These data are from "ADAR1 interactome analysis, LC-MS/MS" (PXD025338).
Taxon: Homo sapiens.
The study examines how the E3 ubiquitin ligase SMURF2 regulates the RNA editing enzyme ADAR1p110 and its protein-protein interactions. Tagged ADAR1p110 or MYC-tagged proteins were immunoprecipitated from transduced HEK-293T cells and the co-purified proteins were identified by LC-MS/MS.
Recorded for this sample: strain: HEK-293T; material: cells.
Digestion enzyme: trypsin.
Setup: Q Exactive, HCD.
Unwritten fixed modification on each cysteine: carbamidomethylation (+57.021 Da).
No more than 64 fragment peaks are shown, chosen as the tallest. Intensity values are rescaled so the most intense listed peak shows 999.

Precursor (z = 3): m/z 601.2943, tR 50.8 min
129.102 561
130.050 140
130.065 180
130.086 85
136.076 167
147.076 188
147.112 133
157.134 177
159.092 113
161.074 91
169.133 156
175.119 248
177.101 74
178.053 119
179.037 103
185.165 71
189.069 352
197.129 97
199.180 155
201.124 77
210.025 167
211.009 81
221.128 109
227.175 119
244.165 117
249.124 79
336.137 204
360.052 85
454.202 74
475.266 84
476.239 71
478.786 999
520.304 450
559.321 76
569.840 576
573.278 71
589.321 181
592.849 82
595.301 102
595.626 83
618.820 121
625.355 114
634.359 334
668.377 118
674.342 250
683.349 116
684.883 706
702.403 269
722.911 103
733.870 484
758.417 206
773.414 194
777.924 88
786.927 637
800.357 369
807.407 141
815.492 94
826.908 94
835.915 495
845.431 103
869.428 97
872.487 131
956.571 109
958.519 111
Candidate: MGFTEVT(ph)PVTGASLRR (very high, 98%)
Modifications: phosphorylation on T7; Mass error: +0.9 ppm; Bond coverage: 7 of 15; From protein: Double-stranded RNA-specific adenosine deaminase (ADAR, P55265); Position in protein: 802-817; Organism: Homo sapiens; Neutral mass: 1800.861 Da; Order taken from the database: V6-T7, P8-R15
Interpreted peaks:
175.119 → y1
956.571 → y9
478.786 → y9++
618.820 → y11++
683.349 → y12++
733.870 → y13++
807.407 → y14++
835.915 → y15++
189.069 → b2
336.137 → b3
520.304 → y10-H3PO4++
569.840 → y11-H3PO4++
634.359 → y12-H3PO4++
674.342 → y12-H2O++
684.883 → y13-H3PO4++
758.417 → y14-H3PO4++
786.927 → y15-H3PO4++
826.908 → y15-H2O++
161.074 → a2
595.626 → parent-NH3+++
169.133 → int(PV-CO)
197.129 → int(PV)
201.124 → int(VT)
221.128 → int(FT-CO)
249.124 → int(FT)